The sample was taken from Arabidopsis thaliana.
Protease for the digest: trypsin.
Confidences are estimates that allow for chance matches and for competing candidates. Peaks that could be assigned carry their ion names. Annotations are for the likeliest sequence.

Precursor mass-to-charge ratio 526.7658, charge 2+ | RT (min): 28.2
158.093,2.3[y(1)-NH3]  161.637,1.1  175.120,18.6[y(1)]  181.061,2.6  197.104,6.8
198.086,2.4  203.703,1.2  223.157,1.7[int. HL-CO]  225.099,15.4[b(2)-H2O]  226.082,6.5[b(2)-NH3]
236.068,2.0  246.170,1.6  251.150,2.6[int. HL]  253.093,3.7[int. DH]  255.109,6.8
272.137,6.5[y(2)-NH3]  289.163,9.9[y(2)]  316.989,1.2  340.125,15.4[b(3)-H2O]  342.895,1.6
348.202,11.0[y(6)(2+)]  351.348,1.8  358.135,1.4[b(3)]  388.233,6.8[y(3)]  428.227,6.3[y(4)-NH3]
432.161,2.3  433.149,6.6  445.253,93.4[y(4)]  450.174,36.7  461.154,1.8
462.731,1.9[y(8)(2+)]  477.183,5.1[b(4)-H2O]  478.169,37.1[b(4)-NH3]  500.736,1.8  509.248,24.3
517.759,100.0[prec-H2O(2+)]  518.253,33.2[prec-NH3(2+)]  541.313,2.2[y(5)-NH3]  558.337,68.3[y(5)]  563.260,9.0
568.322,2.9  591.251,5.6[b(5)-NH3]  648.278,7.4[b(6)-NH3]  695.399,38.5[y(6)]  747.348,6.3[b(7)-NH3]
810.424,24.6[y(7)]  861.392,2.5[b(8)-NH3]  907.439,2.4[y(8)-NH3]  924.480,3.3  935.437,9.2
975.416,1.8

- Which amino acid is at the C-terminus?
  Arginine, i.e. R.

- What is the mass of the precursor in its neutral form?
  That works out to 1051.517 Da: (m/z − 1.00728) × 2.

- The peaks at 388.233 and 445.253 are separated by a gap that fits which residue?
  Here the gap is 57.020, a match for glycine (G) with its residue mass of 57.021.

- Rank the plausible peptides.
  QNDHLGVNR (99%)